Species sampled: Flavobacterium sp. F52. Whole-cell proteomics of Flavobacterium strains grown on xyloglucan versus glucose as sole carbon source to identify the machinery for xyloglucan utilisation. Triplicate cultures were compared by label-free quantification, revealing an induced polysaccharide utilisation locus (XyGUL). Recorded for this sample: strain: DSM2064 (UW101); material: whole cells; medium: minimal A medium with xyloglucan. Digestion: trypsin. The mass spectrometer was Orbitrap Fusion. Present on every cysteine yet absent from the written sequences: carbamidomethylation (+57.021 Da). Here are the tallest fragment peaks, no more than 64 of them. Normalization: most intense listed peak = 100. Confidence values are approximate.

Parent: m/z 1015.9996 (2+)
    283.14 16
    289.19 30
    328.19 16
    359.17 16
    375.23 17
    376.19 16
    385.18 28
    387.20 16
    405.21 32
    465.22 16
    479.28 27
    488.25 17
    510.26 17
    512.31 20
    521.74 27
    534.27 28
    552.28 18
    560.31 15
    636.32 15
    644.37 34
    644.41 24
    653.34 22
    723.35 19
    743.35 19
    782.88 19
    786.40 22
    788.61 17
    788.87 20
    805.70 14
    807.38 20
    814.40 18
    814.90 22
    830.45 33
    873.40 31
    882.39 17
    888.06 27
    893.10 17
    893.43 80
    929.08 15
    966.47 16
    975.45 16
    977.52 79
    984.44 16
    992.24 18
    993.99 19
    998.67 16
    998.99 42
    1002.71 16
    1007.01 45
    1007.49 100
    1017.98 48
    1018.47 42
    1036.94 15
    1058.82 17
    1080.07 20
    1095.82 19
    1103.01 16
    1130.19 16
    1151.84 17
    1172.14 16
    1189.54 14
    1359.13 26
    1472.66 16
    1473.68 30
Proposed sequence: VFGTFTNDTAFWNQIAAK, firm, 99%
PTMs: none
Chemical formula: C95H135N23O27
Calculated mass: 2029.9898 Da
Precursor mass error: -2.5 ppm
Backbone bonds with an ion: 9 of 17
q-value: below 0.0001
Stretches of unproven order: F2-T4, N7-D8, T9-A10, N13-I15, A16-K18
Peak labels: precursor-NH3²⁺ = 1007.49; y8 = 977.52; precursor-H2O²⁺ = 1007.01; y6 = 644.37; y7 = 830.45; b4 = 405.21; y3 = 289.19; b5-H2O = 534.27; b6 = 653.34; b5 = 552.28; b8 = 882.39; y17²⁺ = 966.47; b4-H2O = 387.20